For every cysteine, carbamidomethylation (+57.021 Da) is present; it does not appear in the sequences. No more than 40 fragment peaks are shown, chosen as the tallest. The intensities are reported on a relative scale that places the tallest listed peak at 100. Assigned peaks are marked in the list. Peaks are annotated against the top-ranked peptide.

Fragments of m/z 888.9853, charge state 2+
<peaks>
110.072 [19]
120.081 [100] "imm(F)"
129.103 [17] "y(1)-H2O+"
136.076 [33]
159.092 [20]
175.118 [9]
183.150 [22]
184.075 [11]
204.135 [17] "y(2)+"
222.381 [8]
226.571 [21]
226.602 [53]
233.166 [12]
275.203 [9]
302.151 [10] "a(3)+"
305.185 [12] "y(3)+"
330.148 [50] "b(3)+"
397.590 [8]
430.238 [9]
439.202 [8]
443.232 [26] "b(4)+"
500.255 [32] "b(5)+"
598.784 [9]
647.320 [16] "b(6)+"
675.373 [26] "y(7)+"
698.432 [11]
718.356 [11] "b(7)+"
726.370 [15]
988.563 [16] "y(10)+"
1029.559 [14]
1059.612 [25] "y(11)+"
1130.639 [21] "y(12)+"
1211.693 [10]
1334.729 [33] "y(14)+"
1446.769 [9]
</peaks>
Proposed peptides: {"(fo)-VAMIGFAASLLGEALTGK": 0.90}
Mods: formylation on the N-terminus; Chemical formula: C80H133N19O24S; Calculated mass: 1775.9492 Da; Neutral mass: 1775.956 Da; Residues the ladder does not order: V1-M3, S9-L11, G12-L15, G17-K18

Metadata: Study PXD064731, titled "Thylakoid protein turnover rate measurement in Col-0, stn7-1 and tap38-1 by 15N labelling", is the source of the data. Derived from Arabidopsis thaliana. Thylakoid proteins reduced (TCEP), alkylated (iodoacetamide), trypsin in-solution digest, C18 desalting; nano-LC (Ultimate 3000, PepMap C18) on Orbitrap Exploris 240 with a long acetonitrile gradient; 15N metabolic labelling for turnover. Recorded for this sample: strain: Col-0; genotype: wild type; treatment: 15N metabolic labelling. The enzyme used for digestion was trypsin. MS/MS on Orbitrap Exploris 240, fragmentation by HCD.